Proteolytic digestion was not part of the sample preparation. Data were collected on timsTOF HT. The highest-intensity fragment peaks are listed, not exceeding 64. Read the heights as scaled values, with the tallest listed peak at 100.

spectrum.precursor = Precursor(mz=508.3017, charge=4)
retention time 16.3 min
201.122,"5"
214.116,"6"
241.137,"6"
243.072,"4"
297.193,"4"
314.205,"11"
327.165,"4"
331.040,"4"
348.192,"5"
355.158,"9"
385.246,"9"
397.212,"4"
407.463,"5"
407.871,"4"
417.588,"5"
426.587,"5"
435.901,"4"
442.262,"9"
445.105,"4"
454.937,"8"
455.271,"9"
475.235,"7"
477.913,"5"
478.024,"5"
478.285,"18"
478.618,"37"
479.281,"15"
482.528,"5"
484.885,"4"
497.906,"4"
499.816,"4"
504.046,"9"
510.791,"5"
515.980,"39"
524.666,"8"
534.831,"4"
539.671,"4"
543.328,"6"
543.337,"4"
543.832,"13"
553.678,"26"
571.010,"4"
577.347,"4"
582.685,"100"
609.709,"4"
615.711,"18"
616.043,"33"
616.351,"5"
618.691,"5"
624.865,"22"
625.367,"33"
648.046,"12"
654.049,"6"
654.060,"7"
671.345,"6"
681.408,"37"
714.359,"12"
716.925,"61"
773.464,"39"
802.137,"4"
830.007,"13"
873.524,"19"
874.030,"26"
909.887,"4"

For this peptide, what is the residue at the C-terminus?
Serine, S.

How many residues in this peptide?
A total of 18 residues.

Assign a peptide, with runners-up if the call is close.
1. ANVSLLALYKGKKERPRS 0.99

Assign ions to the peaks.
| m/z | ion |
|---|---|
| 201.122 | int. SL |
| 314.205 | int. SLL |
| 348.192 | int. ALY |
| 355.158 | b4-17 |
| 385.246 | int. SLLA |
| 442.262 | y7-17^2 |
| 478.285 | y12^3 |
| 479.281 | y8^2 |
| 504.046 | precursor-17^4 |
| 515.980 | y13^3 |
| 543.328 | y9^2 |
| 553.678 | y14^3 |
| 582.685 | y15^3 |
| 615.711 | y16^3 |
| 616.043 | y16^3 13C |
| 616.351 | y10-17^2 |
| 624.865 | y10^2 |
| 625.367 | y10^2 13C |
| 681.408 | y11^2 |
| 716.925 | y12^2 |
| 773.464 | y13^2 |
| 830.007 | y14^2 |
| 873.524 | y15^2 |
| 874.030 | y15^2 13C |

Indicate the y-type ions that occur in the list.
y8, y9, y10, y11, y12, y13, y14, y15 and y16.

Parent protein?
Small ribosomal subunit protein uS12 (Rps23, P62267), residues 126 to 143.